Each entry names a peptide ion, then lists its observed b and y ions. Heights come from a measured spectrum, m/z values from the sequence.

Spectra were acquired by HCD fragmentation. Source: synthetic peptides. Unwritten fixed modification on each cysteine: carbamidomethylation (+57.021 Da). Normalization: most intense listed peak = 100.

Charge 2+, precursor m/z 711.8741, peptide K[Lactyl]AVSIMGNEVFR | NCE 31
175.12  100 y1,
272.16  25 b2,
322.19  3 y2,
371.23  13 b3,
421.26  2 y3,
458.26  3 b4,
550.30  1 y4,
551.28  1 b10^2,
664.34  2 y5,
702.39  1 b6,
721.36  5 y6,
852.40  14 y7,
873.45  8 b8,
965.49  3 y8,
1052.52  17 y9,
1101.56  1 b10,
1151.59  7 y10,
1222.62  3 y11

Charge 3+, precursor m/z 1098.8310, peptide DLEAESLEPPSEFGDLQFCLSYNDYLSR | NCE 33
175.12  19 y1,
229.12  30 b2,
358.16  42 b3,
429.20  19 b4,
558.24  12 b5,
645.27  58 b6,
1444.65  78 b13,
1501.67  100 b14

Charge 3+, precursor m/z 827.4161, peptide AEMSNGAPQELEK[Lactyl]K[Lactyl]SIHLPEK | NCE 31
147.11  28 y1,
187.11  3 y3^2,
201.09  100 b2,
276.16  7 y2,
312.18  3 y5^2,
332.13  11 b3,
373.21  77 y3,
486.29  17 y4,
533.20  1 b5,
590.22  1 b6,
623.35  13 y5,
733.42  4 y11^2,
736.44  4 y6,
797.94  3 y12^2,
823.47  23 y7,
910.49  85 y14^2,
929.45  2 b16^2,
946.01  3 y15^2,
974.52  6 y16^2,
1015.41  1 b10,
1023.58  7 y8,
1031.54  4 y17^2,
1054.52  9 b18^2,
1075.06  6 y18^2,
1140.58  9 y19^2,
1223.70  10 y9,
1352.74  9 y10,
1465.83  5 y11,
1594.87  7 y12,
1819.98  7 y14

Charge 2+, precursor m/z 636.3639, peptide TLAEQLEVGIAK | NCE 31
147.11  18 y1,
215.14  100 b2,
218.15  25 y2,
286.18  25 b3,
331.23  4 y3,
365.23  1 y7^2,
388.26  36 y4,
415.22  9 b4,
429.26  2 y8^2,
487.32  26 y5,
493.78  3 y9^2,
529.30  2 y10^2,
543.28  5 b5,
616.37  32 y6,
656.36  2 b6,
729.45  36 y7,
785.40  1 b7,
857.51  26 y8,
941.49  2 b9,
986.55  32 y9,
1054.58  1 b10,
1057.59  83 y10,
1170.67  1 y11